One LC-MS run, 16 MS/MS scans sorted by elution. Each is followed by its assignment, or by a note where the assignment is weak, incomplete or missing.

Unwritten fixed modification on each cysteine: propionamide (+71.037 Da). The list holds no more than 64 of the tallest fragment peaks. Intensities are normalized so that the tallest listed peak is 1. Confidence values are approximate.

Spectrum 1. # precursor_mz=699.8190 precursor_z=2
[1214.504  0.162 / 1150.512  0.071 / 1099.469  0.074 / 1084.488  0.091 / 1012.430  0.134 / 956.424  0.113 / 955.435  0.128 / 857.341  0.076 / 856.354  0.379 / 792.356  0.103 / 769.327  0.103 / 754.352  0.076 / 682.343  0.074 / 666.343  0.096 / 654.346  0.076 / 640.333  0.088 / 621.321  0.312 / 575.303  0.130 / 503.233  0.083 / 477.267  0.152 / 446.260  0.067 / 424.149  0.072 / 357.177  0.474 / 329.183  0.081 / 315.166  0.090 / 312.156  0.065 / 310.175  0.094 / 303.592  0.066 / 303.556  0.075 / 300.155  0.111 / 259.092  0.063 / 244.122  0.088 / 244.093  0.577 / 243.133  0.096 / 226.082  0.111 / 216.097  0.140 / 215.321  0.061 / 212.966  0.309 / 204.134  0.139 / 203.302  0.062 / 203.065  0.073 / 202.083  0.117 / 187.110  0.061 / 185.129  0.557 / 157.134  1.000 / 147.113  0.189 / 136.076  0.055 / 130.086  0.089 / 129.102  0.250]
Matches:
1. ALDSGVSTM(+15.99)NEMK 0.65
2. ALDSGVSTMNEM(+15.99)K 0.30
Protein: Mitochondrial carrier homolog 2 (MTCH2, Q9N285)
Fragment assignments, assuming the first: 157.134 is a2, 185.129 is b2, 856.354 is y7, 129.102 is y1-H2O, 147.113 is y1, 1214.504 is y11, 300.155 is b3, 769.327 is y6, 792.356 is y7-CH4SO, 130.086 is y1-NH3, 503.233 is y4-H2O, 1099.469 is y10, 1150.512 is y11-CH4SO

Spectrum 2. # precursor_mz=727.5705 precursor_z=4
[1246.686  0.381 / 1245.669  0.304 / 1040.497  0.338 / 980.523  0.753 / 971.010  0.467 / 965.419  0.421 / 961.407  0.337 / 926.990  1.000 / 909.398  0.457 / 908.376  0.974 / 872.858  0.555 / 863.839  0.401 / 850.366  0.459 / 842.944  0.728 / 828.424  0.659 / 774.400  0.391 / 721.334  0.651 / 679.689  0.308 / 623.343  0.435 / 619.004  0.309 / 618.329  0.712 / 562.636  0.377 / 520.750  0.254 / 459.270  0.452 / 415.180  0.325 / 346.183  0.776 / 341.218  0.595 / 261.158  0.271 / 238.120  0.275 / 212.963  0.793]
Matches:
1. LTDTSKDEENHEESEALQEDM(+15.99)LGNR via the M+1 peak 0.90
Calculated mass: 2905.2520 Da
Bonds covered: 6 of 24
Protein: Cell division cycle and apoptosis regulator protein 1 (CCAR1, Q17R04)
Fragment assignments: 908.376 is b16²⁺, 346.183 is y3, 721.334 is y6, 872.858 is b15²⁺, 850.366 is y7, 459.270 is y4, 863.839 is b15-H2O²⁺, 961.407 is y8-NH3

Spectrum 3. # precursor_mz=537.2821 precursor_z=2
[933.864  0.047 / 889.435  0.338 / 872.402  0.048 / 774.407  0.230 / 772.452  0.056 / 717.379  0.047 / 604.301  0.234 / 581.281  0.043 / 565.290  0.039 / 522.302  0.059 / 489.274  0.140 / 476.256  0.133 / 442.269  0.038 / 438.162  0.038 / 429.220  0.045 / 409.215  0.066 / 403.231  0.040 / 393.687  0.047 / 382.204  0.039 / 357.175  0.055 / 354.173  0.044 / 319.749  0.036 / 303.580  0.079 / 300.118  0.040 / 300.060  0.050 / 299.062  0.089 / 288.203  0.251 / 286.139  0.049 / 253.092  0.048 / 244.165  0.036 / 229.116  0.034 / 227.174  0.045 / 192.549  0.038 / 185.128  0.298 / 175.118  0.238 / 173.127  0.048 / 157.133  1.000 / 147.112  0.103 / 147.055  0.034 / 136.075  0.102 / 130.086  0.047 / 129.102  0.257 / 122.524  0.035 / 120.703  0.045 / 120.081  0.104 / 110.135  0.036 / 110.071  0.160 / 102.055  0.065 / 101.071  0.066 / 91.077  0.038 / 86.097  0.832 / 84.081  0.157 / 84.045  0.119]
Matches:
1. AIDGLN(+0.98)SNIR 0.75
2. AIDGLNSN(+0.98)IR 0.25
Fragment assignments, assuming the first: 157.133 is a2, 86.097 is imm(L/I), 889.435 is y8, 185.128 is b2, 288.203 is y2, 175.118 is y1, 604.301 is y5, 774.407 is y7, 489.274 is y4, 357.175 is b4, 286.139 is internal IDG, 872.402 is y8-NH3, 717.379 is y6, 229.116 is internal ID

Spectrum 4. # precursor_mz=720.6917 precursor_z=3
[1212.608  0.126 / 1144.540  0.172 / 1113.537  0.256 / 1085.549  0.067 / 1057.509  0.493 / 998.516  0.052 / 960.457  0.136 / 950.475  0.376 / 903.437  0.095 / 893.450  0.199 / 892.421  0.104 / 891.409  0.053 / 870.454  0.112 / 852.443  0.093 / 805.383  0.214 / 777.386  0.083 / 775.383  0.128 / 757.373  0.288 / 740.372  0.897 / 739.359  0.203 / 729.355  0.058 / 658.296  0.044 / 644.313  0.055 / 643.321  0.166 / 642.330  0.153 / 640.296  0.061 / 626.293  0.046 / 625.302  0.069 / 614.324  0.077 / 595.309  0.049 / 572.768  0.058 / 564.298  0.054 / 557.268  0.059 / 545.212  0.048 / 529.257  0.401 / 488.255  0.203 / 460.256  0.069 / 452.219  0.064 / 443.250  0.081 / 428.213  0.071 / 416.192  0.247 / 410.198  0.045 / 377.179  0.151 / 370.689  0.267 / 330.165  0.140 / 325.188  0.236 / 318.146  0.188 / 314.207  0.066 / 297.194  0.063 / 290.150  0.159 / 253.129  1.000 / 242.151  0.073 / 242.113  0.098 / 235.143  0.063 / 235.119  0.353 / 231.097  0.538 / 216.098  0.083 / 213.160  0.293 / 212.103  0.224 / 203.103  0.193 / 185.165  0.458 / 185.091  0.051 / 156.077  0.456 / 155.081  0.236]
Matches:
1. VLTESTGSIQSPGYPNIYPH 0.99
Calculated mass: 2159.0535 Da
Bonds covered: 13 of 19
Protein: Cubilin (CUBN, F1MKV7)
Fragment assignments: 253.129 is y2, 740.372 is y6, 231.097 is internal TE, 1057.509 is y9, 185.165 is a2, 156.077 is y1, 529.257 is y9²⁺, 235.119 is y2-H2O, 213.160 is b2, 757.373 is b8-H2O, 370.689 is y6²⁺, 416.192 is y3, 155.081 is internal PG, 325.188 is internal PNI, 212.103 is internal PN, 203.103 is internal TE-CO, 318.146 is internal PGY, 1144.540 is y10, 643.321 is y5, 960.457 is y8, 775.383 is b8, 870.454 is b9-H2O, 242.113 is internal SPG, 903.437 is y7, 216.098 is internal QS, 443.250 is b4, 242.151 is internal IQ, 1085.549 is b11-H2O, 314.207 is b3, 452.219 is y7²⁺, 572.768 is y10²⁺, 998.516 is b10-H2O, 185.091 is internal SP, 626.293 is y5-NH3

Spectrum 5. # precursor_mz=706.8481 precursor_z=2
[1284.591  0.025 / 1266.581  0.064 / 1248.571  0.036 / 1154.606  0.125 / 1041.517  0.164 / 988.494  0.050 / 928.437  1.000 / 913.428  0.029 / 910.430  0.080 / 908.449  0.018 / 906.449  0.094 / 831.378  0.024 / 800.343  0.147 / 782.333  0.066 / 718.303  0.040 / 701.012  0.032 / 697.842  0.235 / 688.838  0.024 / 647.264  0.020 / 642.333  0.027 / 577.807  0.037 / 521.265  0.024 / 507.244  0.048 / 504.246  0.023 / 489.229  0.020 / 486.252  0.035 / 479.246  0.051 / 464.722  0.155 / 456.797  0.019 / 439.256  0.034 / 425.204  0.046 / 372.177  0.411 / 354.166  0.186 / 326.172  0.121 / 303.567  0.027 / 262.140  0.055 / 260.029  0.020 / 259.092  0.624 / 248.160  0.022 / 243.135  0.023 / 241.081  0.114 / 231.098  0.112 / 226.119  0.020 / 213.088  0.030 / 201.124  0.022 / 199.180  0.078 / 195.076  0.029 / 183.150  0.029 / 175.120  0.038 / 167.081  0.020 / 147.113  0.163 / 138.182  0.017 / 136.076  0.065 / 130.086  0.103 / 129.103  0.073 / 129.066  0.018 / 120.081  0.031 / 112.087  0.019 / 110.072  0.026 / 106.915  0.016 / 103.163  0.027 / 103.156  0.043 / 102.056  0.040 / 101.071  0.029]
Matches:
1. EEIIPLAAEYDK and a sodium ion in place of a proton (+21.982 Da), position not fixed by the fragments 0.90
Protein: Medium-chain specific acyl-CoA dehydrogenase, mitochondrial (ACADM, Q3SZB4)
Fragment assignments: 928.437 is y8, 259.092 is b2, 372.177 is b3, 697.842 is prec-H2O²⁺, 354.166 is b3-H2O, 1041.517 is y9, 147.113 is y1, 464.722 is y8²⁺, 1154.606 is y10, 241.081 is b2-H2O, 231.098 is a2, 130.086 is y1-NH3, 910.430 is y8-H2O, 129.103 is y1-H2O, 136.076 is imm(Y), 1266.581 is b11, 262.140 is y2, 988.494 is b9, 425.204 is y3, 102.056 is a1, 718.303 is y6, 577.807 is y10²⁺, 1248.571 is b11-H2O, 642.333 is y11²⁺, 521.265 is y9²⁺, 831.378 is y7, 243.135 is internal EI, 504.246 is internal PLAAE(+21.98), 647.264 is y5

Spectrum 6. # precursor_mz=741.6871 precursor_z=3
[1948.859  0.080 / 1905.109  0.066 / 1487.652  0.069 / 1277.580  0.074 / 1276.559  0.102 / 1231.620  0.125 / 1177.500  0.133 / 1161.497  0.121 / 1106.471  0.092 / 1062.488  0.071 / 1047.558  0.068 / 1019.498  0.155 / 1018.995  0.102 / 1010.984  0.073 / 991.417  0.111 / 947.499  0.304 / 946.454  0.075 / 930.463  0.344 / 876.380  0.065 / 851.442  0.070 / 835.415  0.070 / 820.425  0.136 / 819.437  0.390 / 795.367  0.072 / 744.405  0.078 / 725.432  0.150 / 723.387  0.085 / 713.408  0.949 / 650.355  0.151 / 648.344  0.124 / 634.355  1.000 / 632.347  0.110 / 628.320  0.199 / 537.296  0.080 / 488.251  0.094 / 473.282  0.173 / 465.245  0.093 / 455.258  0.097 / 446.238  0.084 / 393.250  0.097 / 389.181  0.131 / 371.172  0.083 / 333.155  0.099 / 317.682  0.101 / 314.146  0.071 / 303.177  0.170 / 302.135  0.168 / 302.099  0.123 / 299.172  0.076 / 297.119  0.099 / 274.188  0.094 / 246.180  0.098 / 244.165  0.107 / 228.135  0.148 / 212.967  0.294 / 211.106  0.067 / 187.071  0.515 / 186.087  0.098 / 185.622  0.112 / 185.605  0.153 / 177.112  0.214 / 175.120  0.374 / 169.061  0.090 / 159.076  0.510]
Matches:
1. GEDGYGFH(+15.99)LNAVQGQPGSFVK 0.70
Fragment assignments: 634.355 is y6, 187.071 is b2, 159.076 is a2, 819.437 is y8, 930.463 is y9-NH3, 947.499 is y9, 1019.498 is y19²⁺ isotope, 228.135 is internal LN, 1177.500 is b11, 389.181 is internal PGSF, 302.099 is b3, 1018.995 is y19²⁺, 1276.559 is b12, 317.682 is y6²⁺, 186.087 is internal NA, 246.180 is y2, 393.250 is y3, 488.251 is internal PGSFV, 465.245 is y9-H2O²⁺, 1106.471 is b10, 169.061 is b2-H2O, 537.296 is y5, 744.405 is y7-H2O, 299.172 is internal LNA, 795.367 is b15²⁺, 314.146 is internal QGQ, 851.442 is y16²⁺

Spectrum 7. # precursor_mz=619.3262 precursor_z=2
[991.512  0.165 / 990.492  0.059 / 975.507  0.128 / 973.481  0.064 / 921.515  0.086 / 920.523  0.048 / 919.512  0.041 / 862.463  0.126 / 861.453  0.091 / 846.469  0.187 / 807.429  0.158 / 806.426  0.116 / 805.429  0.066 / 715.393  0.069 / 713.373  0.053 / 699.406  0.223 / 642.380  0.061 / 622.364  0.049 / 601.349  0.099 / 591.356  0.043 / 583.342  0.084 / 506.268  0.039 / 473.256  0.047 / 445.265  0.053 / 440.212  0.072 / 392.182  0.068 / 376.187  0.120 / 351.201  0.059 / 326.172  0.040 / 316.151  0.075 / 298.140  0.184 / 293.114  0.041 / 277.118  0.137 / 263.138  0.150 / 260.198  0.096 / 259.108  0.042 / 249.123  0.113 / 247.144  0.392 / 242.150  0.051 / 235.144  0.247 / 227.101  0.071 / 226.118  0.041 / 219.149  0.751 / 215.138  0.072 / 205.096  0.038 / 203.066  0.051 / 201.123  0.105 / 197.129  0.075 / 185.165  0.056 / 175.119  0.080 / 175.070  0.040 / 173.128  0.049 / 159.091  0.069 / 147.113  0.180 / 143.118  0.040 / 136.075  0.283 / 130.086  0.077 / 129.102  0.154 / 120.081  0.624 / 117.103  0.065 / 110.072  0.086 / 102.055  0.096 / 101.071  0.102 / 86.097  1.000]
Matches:
1. VFEFGGP(+15.99)EVLK 0.60
Fragment assignments: 86.097 is imm(L/I), 219.149 is a2, 120.081 is imm(F), 247.144 is b2, 147.113 is y1, 991.512 is y9, 129.102 is y1-H2O, 277.118 is internal FE, 862.463 is y8, 376.187 is b3, 249.123 is internal FE-CO, 601.349 is y5, 102.055 is imm(E), 260.198 is y2, 583.342 is y5-H2O, 130.086 is y1-NH3, 715.393 is y7, 973.481 is y9-H2O, 259.108 is internal FE-H2O, 205.096 is internal FG

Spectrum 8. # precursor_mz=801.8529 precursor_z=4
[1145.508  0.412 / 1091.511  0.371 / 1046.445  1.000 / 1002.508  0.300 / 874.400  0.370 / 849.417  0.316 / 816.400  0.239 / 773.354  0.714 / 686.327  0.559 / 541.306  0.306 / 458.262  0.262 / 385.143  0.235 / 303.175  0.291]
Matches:
1. AIEQ(+0.98)VYEEEYGSSLEDDVVGDTSGYYQR via the M+2 peak 0.35
2. AIEQVYEEEYGSSLEDDVVGDTSGYYQR via the M+3 peak 0.25
Fragment assignments, assuming the first: 1046.445 is y9, 773.354 is y6, 686.327 is y5, 1145.508 is y10, 874.400 is y7, 303.175 is y2

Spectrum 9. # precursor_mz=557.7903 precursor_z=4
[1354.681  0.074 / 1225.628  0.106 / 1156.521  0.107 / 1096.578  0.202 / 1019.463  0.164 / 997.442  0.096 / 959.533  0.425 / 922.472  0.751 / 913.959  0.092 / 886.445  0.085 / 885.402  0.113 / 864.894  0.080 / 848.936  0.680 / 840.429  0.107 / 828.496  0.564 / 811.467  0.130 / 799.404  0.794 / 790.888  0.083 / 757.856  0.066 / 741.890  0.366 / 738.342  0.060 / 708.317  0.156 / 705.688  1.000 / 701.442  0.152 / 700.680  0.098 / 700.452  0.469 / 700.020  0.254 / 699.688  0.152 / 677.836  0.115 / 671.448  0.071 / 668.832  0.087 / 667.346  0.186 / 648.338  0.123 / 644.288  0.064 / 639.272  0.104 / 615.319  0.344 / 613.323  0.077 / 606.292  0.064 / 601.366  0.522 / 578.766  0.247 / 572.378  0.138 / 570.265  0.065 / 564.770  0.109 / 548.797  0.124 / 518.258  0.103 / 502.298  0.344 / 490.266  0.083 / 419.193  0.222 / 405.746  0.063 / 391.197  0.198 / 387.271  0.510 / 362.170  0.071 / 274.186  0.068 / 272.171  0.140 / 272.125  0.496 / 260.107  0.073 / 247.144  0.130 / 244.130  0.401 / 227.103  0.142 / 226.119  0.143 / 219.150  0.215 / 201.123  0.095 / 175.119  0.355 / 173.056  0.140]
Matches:
1. IN(+0.98)GVFVDKEEHMQVVDLVR 0.95
Calculated mass: 2227.1307 Da
Bonds covered: 17 of 18
Protein: Na(+)/H(+) exchange regulatory cofactor NHE-RF3 (PDZK1, Q3T0X8)
Fragment assignments: 705.688 is y18³⁺, 799.404 is y13²⁺, 922.472 is y15²⁺, 848.936 is y14²⁺, 828.496 is y7, 601.366 is y5, 387.271 is y3, 272.125 is internal N(+0.98)GV, 959.533 is y8, 244.130 is internal DK, 741.890 is y12²⁺, 175.119 is y1, 502.298 is y4, 615.319 is y15³⁺, 419.193 is internal N(+0.98)GVF, 219.150 is internal VF-CO, 667.346 is y17³⁺, 173.056 is internal N(+0.98)G, 247.144 is internal VF, 811.467 is y7-NH3, 548.797 is y9²⁺, 648.338 is y16³⁺, 677.836 is y11²⁺, 840.429 is y14-NH3²⁺, 1225.628 is y10, 201.123 is a2, 913.959 is y15-NH3²⁺, 668.832 is y11-H2O²⁺, 490.266 is internal FVDK, 790.888 is y13-NH3²⁺, 613.323 is y10²⁺, 1354.681 is y11, 260.107 is internal MQ, 362.170 is internal FVD, 274.186 is y2, 405.746 is y7-H2O²⁺

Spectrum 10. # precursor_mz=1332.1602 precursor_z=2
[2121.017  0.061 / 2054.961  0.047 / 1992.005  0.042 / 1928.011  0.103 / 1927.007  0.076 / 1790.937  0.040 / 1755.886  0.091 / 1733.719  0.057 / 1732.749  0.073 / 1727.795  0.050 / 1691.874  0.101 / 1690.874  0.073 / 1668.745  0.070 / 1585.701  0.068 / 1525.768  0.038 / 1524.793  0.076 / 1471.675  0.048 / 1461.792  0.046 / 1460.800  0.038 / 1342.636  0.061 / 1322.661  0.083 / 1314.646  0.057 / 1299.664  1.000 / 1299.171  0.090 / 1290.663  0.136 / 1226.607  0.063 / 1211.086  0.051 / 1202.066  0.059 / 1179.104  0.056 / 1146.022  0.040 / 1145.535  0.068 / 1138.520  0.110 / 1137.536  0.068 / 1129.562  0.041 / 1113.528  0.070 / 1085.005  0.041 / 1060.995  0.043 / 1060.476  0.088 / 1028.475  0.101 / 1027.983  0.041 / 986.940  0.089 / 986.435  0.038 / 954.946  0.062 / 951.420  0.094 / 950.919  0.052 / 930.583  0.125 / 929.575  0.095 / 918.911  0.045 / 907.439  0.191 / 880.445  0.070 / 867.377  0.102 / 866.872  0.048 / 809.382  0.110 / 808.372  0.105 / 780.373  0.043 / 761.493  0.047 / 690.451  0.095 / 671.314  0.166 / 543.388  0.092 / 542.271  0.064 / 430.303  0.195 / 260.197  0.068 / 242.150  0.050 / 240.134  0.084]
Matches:
1. IQYHEHVTEGFEN(+0.98)M(+15.99)PAAFIGLLK via the M+2 peak 0.90
Calculated mass: 2660.2945 Da
Bonds covered: 13 of 22
Protein: Prostaglandin reductase 1 (PTGR1, Q3SZJ4)
Fragment assignments: 430.303 is y4, 907.439 is b7, 671.314 is b5, 930.583 is y9 isotope, 809.382 is b6 isotope, 808.372 is b6, 1928.011 is y18-CH4SO isotope, 867.377 is b14²⁺ isotope, 1691.874 is y16-CH4SO isotope, 929.575 is y9, 690.451 is y6, 951.420 is b16²⁺ isotope, 543.388 is y5, 986.940 is b17²⁺ isotope, 240.134 is internal PAA, 1322.661 is prec-NH3²⁺, 1524.793 is y14, 1927.007 is y18-CH4SO, 1690.874 is y16-CH4SO, 1732.749 is b14, 260.197 is y2, 1137.536 is b9, 1585.701 is b13, 542.271 is b4, 1202.066 is y21-NH3²⁺, 950.919 is b16²⁺, 242.150 is b2, 866.872 is b14²⁺, 761.493 is y7, 986.435 is b17²⁺

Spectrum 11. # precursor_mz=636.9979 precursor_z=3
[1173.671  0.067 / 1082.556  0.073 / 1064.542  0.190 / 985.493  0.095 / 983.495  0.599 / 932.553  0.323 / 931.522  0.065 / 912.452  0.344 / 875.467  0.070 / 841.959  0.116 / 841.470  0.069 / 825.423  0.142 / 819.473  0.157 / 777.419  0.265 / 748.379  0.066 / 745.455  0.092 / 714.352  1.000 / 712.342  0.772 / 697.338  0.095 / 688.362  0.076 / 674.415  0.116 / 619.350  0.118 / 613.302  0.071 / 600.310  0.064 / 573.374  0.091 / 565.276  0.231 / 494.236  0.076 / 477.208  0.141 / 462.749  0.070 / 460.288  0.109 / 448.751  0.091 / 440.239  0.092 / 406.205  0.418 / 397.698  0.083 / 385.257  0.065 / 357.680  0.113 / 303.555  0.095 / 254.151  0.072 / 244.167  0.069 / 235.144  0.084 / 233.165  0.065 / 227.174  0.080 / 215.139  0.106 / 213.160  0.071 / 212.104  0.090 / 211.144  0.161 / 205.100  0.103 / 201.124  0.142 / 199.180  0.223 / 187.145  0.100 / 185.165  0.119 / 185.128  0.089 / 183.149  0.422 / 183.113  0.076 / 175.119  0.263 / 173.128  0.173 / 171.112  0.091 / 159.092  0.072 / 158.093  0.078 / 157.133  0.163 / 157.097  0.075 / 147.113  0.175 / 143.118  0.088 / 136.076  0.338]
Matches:
1. TMVEFLEQGEATLSVVR 0.85
Calculated mass: 1907.9663 Da
Bonds covered: 6 of 16
Fragment assignments: 175.119 is y1, 674.415 is y6, 460.288 is y4, 205.100 is a2, 745.455 is y7, 573.374 is y5, 158.093 is y1-NH3, 931.522 is y9

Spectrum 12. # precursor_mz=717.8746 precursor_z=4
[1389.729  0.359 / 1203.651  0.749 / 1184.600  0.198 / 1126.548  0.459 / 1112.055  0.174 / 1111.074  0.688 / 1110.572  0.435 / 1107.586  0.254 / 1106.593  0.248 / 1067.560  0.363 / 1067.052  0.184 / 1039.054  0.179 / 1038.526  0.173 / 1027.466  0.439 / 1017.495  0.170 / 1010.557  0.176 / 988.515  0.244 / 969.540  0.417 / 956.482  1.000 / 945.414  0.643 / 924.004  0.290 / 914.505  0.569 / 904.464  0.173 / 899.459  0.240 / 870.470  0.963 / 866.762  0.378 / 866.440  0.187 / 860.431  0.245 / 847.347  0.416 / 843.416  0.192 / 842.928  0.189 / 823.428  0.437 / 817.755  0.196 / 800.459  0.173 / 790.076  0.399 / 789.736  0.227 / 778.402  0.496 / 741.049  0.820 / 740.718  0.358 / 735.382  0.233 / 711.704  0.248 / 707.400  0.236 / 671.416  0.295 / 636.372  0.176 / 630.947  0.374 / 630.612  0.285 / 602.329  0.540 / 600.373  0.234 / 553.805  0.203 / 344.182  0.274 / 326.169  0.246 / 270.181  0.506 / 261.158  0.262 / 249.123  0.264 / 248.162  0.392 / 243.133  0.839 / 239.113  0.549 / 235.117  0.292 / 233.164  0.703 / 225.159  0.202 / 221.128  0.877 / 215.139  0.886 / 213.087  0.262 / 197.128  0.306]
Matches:
1. GVLETFSGTETN(+0.98)KIWPHVYAFLQTK via the M+1 peak 0.75
2. GVLETFSGTETNKIWPHVYAFLQTK via the M+2 peak 0.10
Protein: GTP:AMP phosphotransferase AK3, mitochondrial (AK3, P08760)
Fragment assignments, assuming the first: 870.470 is y7, 741.049 is y19³⁺, 1203.651 is y10, 1111.074 is y19²⁺, 602.329 is y10²⁺, 270.181 is b3, 969.540 is y8, 790.076 is y20³⁺, 248.162 is y2, 866.762 is y22³⁺, 1067.560 is y18²⁺, 1389.729 is y11, 924.004 is y15²⁺, 344.182 is internal LET, 1106.593 is y9, 326.169 is internal LET-H2O, 988.515 is y16²⁺, 707.400 is y6, 553.805 is y9²⁺, 1184.600 is y20²⁺, 1039.054 is y17²⁺, 636.372 is y5, 904.464 is y23³⁺

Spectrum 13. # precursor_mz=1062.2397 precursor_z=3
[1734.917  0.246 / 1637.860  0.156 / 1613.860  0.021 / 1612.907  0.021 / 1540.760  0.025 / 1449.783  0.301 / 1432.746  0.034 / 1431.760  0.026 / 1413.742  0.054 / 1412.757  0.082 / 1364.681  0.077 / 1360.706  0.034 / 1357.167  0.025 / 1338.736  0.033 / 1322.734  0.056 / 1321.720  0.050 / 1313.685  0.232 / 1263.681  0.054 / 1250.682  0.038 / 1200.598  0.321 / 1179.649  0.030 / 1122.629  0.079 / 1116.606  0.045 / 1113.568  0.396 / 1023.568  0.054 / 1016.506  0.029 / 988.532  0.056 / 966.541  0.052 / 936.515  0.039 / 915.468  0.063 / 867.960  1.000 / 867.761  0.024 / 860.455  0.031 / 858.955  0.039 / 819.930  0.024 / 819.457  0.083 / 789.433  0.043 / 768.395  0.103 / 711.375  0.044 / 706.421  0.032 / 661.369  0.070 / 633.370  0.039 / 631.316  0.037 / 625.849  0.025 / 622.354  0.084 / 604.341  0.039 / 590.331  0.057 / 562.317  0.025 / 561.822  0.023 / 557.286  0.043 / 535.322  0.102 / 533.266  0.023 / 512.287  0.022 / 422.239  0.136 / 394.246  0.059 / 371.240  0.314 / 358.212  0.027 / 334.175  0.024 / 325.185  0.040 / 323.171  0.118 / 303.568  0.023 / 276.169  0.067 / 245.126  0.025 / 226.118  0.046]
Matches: no confident match

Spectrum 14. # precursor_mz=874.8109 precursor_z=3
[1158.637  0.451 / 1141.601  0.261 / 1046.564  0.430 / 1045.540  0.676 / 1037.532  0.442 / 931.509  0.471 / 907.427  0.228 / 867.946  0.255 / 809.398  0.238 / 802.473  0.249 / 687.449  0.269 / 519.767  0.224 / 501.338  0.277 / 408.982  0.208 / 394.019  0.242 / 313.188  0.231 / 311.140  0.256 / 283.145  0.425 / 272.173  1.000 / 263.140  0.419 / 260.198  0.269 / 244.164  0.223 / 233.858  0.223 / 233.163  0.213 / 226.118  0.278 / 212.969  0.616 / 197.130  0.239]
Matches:
1. FYTENGVLLLAQLLNEDSVLQLK via the M+2 peak 0.65
2. FYTEN(+0.98)GVLLLAQLLNEDSVLQLK via the M+1 peak 0.15
3. FYTENGVLLLAQ(+0.98)LLNEDSVLQLK via the M+1 peak 0.10
Protein: RAB3 GTPase activating non-catalytic protein subunit 2 (RAB3GAP2, A0AAA9T768)
Fragment assignments, assuming the first: 1045.540 is y9, 931.509 is y8, 1158.637 is y10, 1037.532 is b9, 283.145 is a2, 501.338 is y4, 687.449 is y6, 260.198 is y2, 1141.601 is y10-NH3, 311.140 is b2, 802.473 is y7, 313.188 is internal LAQ, 907.427 is b8-NH3

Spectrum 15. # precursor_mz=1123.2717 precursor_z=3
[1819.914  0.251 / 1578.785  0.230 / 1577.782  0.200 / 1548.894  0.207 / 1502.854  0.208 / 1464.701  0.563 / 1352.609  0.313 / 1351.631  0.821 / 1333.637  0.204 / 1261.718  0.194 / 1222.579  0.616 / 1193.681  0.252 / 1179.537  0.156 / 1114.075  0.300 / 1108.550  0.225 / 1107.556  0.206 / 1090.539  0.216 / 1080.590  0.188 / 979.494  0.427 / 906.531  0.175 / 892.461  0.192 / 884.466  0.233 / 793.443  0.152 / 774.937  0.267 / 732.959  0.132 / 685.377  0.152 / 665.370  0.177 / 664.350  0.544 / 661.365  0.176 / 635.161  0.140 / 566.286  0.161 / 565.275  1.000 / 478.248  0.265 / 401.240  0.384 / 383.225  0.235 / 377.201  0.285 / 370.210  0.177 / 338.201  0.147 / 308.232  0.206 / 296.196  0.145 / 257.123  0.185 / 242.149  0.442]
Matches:
1. LSLSPGLSEPVLQQVLQLLEDQSDIVSTTEK via the M+1 peak 0.95
Calculated mass: 3365.7817 Da
Bonds covered: 16 of 30
Protein: CST complex subunit STN1 (STN1, Q08DB2)
Fragment assignments: 565.275 is y5, 1351.631 is y12, 1222.579 is y11, 1464.701 is y13, 664.350 is y6, 242.149 is internal LQ, 979.494 is y9, 401.240 is b4, 377.201 is y3, 478.248 is y4, 1193.681 is b12, 383.225 is b4-H2O, 884.466 is b9, 1578.785 is y14 isotope, 1108.550 is y10 isotope, 1090.539 is y10-NH3, 1548.894 is b15, 1107.556 is y10, 1333.637 is y12-H2O, 1577.782 is y14, 892.461 is y8, 1080.590 is b11, 257.123 is internal QQ, 370.210 is internal LQQ, 296.196 is b3-H2O

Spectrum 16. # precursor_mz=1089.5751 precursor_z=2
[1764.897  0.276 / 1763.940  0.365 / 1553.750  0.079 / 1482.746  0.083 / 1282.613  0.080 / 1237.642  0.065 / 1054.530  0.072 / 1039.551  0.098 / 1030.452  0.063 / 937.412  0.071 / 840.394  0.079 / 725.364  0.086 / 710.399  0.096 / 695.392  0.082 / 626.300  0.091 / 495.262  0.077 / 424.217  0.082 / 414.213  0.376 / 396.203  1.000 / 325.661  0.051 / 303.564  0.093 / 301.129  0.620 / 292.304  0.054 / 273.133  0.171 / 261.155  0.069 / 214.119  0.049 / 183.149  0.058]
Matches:
1. HYLPLASILDTLDVMAYNK via the M+1 peak 0.99
Calculated mass: 2176.1238 Da
Bonds covered: 11 of 18
Protein: Beta-hexosaminidase subunit alpha (HEXA, Q0V8R6)
Fragment assignments: 396.203 is b3-H2O, 301.129 is b2, 414.213 is b3, 1763.940 is y16, 273.133 is a2, 626.300 is y5, 725.364 is y6, 1482.746 is y13, 695.392 is b6, 424.217 is y3, 1282.613 is y11, 840.394 is y7, 495.262 is y4, 1054.530 is y9, 261.155 is y2

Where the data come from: The sample was obtained from Bos taurus. Kidney cortex and medulla powder was lysed, separated by SDS-PAGE, and each lane cut into 10 slices for in-gel trypsin digestion. Peptides were run on EASY-nLC 1200 C18 nanoLC with a Q Exactive HF Orbitrap; slice data merged per animal. The proteins underwent trypsin digestion. Acquired on Q Exactive HF.